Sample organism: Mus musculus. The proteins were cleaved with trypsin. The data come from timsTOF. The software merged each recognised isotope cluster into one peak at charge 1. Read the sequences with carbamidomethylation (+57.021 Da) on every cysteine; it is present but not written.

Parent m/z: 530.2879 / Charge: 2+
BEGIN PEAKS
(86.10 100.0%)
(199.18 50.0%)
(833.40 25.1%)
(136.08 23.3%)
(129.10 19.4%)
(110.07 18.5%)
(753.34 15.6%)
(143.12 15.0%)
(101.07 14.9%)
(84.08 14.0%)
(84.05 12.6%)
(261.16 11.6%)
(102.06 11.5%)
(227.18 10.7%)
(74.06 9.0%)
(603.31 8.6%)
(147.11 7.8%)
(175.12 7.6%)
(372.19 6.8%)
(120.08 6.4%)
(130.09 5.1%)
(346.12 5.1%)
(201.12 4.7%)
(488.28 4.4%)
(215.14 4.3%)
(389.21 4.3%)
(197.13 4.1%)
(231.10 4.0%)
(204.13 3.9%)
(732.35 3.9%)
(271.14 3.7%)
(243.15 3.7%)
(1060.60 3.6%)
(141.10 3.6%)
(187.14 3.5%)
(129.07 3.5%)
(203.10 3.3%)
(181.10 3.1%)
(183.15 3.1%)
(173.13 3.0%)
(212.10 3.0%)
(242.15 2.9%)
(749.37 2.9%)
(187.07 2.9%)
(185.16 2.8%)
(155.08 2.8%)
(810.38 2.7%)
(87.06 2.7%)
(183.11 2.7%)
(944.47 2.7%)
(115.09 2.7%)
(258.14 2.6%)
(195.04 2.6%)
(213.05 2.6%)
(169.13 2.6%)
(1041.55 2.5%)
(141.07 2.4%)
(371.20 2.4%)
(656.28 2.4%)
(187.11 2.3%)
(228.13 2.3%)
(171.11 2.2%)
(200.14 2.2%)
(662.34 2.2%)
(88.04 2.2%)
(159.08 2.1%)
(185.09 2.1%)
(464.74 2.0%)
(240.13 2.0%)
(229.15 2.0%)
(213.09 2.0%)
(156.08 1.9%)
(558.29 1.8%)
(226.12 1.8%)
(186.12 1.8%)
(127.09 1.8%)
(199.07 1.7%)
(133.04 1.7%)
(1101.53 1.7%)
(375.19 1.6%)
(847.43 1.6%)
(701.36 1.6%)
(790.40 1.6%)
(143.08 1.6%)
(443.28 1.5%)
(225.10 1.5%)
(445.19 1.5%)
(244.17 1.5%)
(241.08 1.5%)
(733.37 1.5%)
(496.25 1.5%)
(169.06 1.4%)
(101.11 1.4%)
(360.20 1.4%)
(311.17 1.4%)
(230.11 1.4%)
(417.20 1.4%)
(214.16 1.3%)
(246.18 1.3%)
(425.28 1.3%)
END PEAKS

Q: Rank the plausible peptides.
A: IISEEVQNK, 0.99

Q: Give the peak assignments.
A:
147.11: y1
261.16: y2
389.21: y3
488.28: y4
833.40: y7
227.18: b2
129.10: y1-18
130.09: y1-17
243.15: y2-18
371.20: y3-18
372.19: y3-17
464.74: y8-18(2+)
199.18: a2
346.12: SEE internal
445.19: SEEV internal
84.05: immonium E-18
84.08: immonium K-17
86.10: immonium L/I
87.06: immonium N
101.07: immonium Q
101.11: immonium K
102.06: immonium E

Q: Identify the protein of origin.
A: Glucosylceramide transporter ABCA12 (Abca12, E9Q876), residues 2431 to 2439.

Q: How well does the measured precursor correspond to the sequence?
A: m/z calculated: 530.2877. Resulting error: +0.4 ppm.

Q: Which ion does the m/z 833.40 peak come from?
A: The peak at m/z 833.40 belongs to y7, i.e. the last 7 residues (SEEVQNK), charge 1+.